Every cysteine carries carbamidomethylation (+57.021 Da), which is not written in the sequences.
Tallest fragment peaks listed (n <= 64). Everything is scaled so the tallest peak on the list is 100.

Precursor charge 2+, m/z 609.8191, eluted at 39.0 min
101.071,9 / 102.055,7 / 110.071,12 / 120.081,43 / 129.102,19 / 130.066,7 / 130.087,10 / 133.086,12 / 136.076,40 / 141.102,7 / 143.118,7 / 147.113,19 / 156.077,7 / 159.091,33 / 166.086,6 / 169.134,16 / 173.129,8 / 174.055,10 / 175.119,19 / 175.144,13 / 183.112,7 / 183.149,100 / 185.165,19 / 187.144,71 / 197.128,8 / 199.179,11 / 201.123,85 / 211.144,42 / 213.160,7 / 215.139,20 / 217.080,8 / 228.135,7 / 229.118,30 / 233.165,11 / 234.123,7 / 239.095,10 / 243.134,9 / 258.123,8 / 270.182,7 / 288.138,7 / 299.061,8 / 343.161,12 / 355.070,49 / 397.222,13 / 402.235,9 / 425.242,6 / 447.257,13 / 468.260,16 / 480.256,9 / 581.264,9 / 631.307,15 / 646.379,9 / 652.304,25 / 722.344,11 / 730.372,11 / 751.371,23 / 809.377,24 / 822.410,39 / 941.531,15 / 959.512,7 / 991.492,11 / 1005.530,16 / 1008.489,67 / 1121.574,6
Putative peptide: PIWAVAENYR (confidence 99%)
Modifications: none
Formula: C57H83N15O15
Calculated monoisotopic mass: 1217.6193 Da
Bond coverage: 7 of 9
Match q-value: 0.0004
Observed mass: 1217.624 Da
Residues whose order the peaks leave open: E7-Y9
Peak identities: imm(E) 102.055, imm(Y) 136.076, imm(W) 159.091, y1 175.119, a2 183.149, b2 211.144, b3 397.222, b4 468.260, y4 581.264, y5 652.304, y6 751.371, y7 822.410, y8 1008.489, y9 1121.574

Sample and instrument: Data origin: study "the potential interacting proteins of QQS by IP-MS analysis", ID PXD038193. The sample was prepared from Arabidopsis thaliana. Digestion was done with trypsin. The mass spectrometer used was LTQ, with HCD as the fragmentation method.